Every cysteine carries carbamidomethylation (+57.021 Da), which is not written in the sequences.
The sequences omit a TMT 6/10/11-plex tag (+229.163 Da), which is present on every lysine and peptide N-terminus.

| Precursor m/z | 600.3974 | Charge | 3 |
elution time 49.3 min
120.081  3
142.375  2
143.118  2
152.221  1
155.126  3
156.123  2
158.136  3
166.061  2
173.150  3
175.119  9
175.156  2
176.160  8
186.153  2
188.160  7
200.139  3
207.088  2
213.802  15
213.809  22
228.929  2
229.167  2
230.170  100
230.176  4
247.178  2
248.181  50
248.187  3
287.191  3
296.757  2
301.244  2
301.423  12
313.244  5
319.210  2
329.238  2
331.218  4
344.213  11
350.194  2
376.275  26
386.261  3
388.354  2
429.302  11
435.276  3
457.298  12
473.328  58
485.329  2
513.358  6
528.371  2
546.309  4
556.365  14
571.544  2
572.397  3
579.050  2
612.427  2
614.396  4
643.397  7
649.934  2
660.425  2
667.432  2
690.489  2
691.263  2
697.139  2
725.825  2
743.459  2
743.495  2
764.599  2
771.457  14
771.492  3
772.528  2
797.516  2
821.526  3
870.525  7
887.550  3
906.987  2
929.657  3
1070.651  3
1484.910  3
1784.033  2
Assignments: 376.28 y_1 | 473.33 y_2 | 572.40 y_3 | 929.66 y_4 | 287.19 b_1 | 344.21 b_2 | 457.30 b_3 | 556.37 b_4 | 643.40 b_5 | 771.46 b_6 | 870.53 b_7 | 614.40 b_8++ | 429.30 a_3 | 528.37 a_4 | 743.46 a_6 | 230.17 whole tag
Assignment: GGIVSQVKVPK - high
PTMs: only the fixed ones
Calculated mass: 1798.1649 Da
Explained intensity: 53%
Backbone bonds with an ion: 10 of 10
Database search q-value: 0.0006
Protein match: Ubiquitin-like modifier-activating enzyme 1 (Uba1, Q02053)
Species: Mus musculus
Precursor neutral mass: 1798.170 Da
Stretches of unproven order: none

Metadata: Source organism: Mus musculus. Sample details: run type: fraction series; material: hippocampus; time: 12 months of age; extract: RIPA-insoluble fraction (8 M urea, 2% SDS); tmt mix: wild type and N40K transgenic; fraction: 32. Proteins were cut into peptides with trypsin. These are HCD spectra acquired on Q Exactive HF.